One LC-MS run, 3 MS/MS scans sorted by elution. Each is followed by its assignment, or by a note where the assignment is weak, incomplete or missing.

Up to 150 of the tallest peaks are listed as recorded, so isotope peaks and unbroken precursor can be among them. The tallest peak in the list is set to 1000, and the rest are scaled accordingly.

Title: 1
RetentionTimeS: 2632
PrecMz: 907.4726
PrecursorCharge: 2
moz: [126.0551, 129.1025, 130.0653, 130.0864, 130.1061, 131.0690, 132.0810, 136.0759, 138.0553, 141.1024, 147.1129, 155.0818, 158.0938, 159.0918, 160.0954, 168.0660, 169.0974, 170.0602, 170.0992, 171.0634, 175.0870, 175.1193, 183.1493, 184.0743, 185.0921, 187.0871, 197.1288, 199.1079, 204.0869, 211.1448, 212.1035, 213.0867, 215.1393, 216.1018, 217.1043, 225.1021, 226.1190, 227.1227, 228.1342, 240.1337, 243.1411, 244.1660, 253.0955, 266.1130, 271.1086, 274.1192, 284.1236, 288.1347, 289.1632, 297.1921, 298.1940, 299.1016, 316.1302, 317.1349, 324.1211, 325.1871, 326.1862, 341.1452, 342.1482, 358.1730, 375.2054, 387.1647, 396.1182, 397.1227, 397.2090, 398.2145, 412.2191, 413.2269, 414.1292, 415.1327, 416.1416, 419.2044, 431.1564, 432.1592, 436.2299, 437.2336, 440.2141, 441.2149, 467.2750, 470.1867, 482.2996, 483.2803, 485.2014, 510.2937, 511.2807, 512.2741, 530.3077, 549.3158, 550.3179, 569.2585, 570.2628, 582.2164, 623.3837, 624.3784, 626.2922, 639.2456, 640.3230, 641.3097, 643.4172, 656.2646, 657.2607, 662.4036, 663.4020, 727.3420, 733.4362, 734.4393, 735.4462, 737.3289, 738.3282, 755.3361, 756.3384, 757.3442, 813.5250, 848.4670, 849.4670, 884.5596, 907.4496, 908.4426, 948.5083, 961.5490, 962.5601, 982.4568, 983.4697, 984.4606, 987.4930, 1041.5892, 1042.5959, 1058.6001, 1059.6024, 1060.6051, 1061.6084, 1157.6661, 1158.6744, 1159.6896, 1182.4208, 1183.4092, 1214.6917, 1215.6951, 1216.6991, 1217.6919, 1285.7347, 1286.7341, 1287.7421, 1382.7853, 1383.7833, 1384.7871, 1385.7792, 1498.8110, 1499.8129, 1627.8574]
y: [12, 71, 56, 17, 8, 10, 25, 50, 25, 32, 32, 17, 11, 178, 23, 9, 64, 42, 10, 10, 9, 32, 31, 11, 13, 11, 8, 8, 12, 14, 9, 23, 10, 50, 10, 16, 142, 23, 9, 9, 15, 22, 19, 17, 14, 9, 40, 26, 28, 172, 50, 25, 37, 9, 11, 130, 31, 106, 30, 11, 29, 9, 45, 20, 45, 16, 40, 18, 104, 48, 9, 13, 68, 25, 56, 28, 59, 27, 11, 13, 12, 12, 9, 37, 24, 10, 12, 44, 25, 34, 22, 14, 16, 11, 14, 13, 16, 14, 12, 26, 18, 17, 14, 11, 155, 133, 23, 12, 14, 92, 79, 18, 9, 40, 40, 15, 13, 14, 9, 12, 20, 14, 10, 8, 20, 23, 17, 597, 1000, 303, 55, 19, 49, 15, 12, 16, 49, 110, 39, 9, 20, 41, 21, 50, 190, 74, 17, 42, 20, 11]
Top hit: WEDPAGVPIDAIIFGGR isolated at M+1
Probability: 99%
Ions assigned: 158.0938 (y1-NH3), 159.0918 (Imm-W), 160.0954 (Imm-W isotope), 175.1193 (y1), 226.1190 (PAG internal), 227.1227 (PAG internal isotope), 228.1342 (AGV internal), 284.1236 (DPA internal), 288.1347 (a2), 289.1632 (y3), 316.1302 (b2), 317.1349 (b2 isotope), 325.1871 (PAGV internal), 341.1452 (DPAG internal), 342.1482 (DPAG internal isotope), 375.2054 (IFGG internal), 397.2090 (PIDA internal), 398.2145 (PIDA internal isotope), 419.2044 (y4-NH3), 431.1564 (b3), 432.1592 (b3 isotope), 436.2299 (y4), 437.2336 (y4 isotope), 510.2937 (PIDAI internal), 549.3158 (y5), 550.3179 (y5 isotope), 656.2646 (b6), 662.4036 (y6), 663.4020 (y6 isotope), 727.3420 (a7), 733.4362 (y7), 734.4393 (y7 isotope), 735.4462 (y7 2nd isotope), 737.3289 (b7-H2O), 738.3282 (b7-H2O isotope), 755.3361 (b7), 756.3384 (b7 isotope), 757.3442 (b7 2nd isotope), 848.4670 (y8), 849.4670 (y8 isotope), 961.5490 (y9), 962.5601 (y9 isotope), 1058.6001 (y10), 1059.6024 (y10 isotope), 1060.6051 (y10 2nd isotope), 1061.6084 (y10 3rd isotope), 1157.6661 (y11), 1158.6744 (y11 isotope), 1214.6917 (y12), 1215.6951 (y12 isotope), 1216.6991 (y12 2nd isotope), 1217.6919 (y12 3rd isotope), 1285.7347 (y13), 1286.7341 (y13 isotope), 1287.7421 (y13 2nd isotope), 1382.7853 (y14), 1383.7833 (y14 isotope), 1384.7871 (y14 2nd isotope), 1385.7792 (y14 3rd isotope)

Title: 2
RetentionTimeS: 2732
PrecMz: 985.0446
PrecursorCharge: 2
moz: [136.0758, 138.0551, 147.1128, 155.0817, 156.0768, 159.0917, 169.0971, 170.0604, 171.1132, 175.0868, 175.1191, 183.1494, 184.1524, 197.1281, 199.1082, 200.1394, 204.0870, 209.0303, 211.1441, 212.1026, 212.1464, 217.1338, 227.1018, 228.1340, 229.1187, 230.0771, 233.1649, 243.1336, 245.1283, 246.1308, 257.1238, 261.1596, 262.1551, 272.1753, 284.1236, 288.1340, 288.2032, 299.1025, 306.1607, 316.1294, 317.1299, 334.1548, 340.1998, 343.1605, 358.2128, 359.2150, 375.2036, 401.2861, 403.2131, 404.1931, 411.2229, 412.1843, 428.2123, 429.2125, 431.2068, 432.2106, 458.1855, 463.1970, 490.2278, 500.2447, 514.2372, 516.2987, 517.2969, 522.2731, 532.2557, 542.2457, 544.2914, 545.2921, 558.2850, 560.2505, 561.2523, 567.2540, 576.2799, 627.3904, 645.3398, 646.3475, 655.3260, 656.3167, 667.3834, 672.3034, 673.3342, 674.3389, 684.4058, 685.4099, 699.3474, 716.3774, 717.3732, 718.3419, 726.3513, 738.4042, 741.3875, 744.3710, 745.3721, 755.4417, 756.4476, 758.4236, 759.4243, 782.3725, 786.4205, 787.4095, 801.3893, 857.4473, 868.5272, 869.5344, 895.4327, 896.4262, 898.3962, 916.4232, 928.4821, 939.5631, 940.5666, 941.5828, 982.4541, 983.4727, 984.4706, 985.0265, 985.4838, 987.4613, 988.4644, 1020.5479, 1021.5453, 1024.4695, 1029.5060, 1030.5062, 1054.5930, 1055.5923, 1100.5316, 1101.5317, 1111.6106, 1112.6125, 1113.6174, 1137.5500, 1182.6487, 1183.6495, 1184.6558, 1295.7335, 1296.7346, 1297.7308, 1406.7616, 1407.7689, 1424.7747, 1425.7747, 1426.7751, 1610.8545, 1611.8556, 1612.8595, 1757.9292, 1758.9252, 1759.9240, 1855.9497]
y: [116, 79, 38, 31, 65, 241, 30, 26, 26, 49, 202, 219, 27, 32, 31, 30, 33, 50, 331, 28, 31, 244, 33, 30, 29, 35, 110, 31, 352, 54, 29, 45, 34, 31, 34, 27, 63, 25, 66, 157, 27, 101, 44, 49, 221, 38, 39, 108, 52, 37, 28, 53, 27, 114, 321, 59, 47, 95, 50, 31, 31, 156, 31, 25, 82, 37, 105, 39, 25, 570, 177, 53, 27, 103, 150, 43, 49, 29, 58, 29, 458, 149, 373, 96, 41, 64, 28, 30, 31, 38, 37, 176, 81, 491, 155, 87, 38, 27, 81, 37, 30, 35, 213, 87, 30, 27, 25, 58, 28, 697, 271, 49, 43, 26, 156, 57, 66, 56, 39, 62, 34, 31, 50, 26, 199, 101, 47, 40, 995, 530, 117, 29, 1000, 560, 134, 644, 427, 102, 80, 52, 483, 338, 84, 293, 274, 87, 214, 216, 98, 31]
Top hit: IPFWELAGDAIAGPELLR isolated at M+1
Probability: 90%
Ions assigned: 155.0817 (GP internal), 159.0917 (Imm-W), 175.1191 (y1), 183.1494 (a2), 184.1524 (a2 isotope), 199.1082 (PE-CO internal), 211.1441 (b2), 212.1464 (b2 isotope), 217.1338 (PF-CO internal), 227.1018 (PE internal), 243.1336 (EL internal), 245.1283 (PF internal), 246.1308 (PF internal isotope), 284.1236 (GPE internal), 288.1340 (WE-CO internal), 288.2032 (y2), 306.1607 (FW-CO internal), 316.1294 (WE internal), 317.1299 (WE internal isotope), 334.1548 (FW internal), 340.1998 (b3-H2O), 358.2128 (b3), 359.2150 (b3 isotope), 401.2861 (y3), 429.2125 (WEL internal), 431.2068 (PFW internal), 432.2106 (PFW internal isotope), 463.1970 (FWE internal), 516.2987 (a4), 517.2969 (a4 isotope), 544.2914 (b4), 545.2921 (b4 isotope), 560.2505 (PFWE internal), 561.2523 (PFWE internal isotope), 576.2799 (FWEL internal), 645.3398 (a5), 646.3475 (a5 isotope), 655.3260 (b5-H2O), 667.3834 (y6-NH3), 673.3342 (b5), 674.3389 (b5 isotope), 684.4058 (y6), 685.4099 (y6 isotope), 744.3710 (PFWELA internal), 745.3721 (PFWELA internal isotope), 755.4417 (y7), 756.4476 (y7 isotope), 758.4236 (a6), 759.4243 (a6 isotope), 786.4205 (b6), 868.5272 (y8), 869.5344 (y8 isotope), 939.5631 (y9), 940.5666 (y9 isotope), 1029.5060 (b9), 1030.5062 (b9 isotope), 1054.5930 (y10), 1055.5923 (y10 isotope), 1111.6106 (y11), 1112.6125 (y11 isotope), 1113.6174 (y11 2nd isotope), 1182.6487 (y12), 1183.6495 (y12 isotope), 1184.6558 (y12 2nd isotope), 1295.7335 (y13), 1296.7346 (y13 isotope), 1297.7308 (y13 2nd isotope), 1406.7616 (y14-H2O), 1407.7689 (y14-H2O isotope), 1424.7747 (y14), 1425.7747 (y14 isotope), 1426.7751 (y14 2nd isotope), 1610.8545 (y15), 1611.8556 (y15 isotope), 1612.8595 (y15 2nd isotope), 1757.9292 (y16), 1758.9252 (y16 isotope), 1759.9240 (y16 2nd isotope)

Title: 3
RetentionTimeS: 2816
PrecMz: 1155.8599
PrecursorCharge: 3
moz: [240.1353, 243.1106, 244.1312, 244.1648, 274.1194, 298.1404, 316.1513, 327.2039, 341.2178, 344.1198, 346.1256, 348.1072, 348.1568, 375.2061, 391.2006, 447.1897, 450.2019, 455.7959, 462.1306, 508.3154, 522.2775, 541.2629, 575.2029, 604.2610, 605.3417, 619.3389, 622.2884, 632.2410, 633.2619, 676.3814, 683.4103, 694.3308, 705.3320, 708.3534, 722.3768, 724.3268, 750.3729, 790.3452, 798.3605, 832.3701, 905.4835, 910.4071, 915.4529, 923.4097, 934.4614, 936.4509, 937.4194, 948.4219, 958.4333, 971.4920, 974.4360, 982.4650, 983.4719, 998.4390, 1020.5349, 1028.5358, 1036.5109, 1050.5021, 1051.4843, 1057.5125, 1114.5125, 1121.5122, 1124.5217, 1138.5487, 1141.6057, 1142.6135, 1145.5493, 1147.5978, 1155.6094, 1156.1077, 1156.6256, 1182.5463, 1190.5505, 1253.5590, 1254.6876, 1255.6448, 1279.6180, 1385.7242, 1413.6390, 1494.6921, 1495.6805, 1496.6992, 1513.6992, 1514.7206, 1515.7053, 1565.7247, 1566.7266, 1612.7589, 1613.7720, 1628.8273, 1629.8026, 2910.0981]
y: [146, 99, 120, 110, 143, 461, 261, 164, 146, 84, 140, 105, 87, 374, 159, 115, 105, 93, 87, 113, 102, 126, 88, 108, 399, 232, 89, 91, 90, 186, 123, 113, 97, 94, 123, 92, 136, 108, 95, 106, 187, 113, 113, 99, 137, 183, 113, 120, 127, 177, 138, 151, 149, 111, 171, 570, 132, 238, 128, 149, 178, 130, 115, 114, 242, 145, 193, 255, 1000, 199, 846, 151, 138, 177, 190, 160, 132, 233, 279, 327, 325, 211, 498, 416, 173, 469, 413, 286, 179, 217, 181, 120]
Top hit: DSIMWSEEFLGNGNGDVVTGSFANWMATDGKK isolated at M+2
Probability: 55%
Other possibilities: DSIMWSEEFLGN[+0.9840]GNGDVVTGSFANWMATDGKK isolated at M+1, probability 15%; DSIMWSEEFLGNGN[+0.9840]GDVVTGSFANWMATDGKK isolated at M+1, probability 15%
Deamidation and a 13C precursor both add about 1 Da.
Ions assigned (first sequence): 298.1404 (b3-H2O), 316.1513 (b3), 344.1198 (GNGD internal), 447.1897 (b4), 619.3389 (y6), 633.2619 (b5), 750.3729 (y7), 798.3605 (y15-NH3++), 936.4509 (y8), 1050.5021 (y9), 1121.5122 (y10), 1513.6992 (y14), 1565.7247 (y29-H2O++), 1612.7589 (y15), 1613.7720 (y15 isotope)

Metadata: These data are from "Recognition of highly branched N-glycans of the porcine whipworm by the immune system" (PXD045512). The sample was prepared from Trichuris suis. Digestion of the proteins employed trypsin. Acquired on Q Exactive.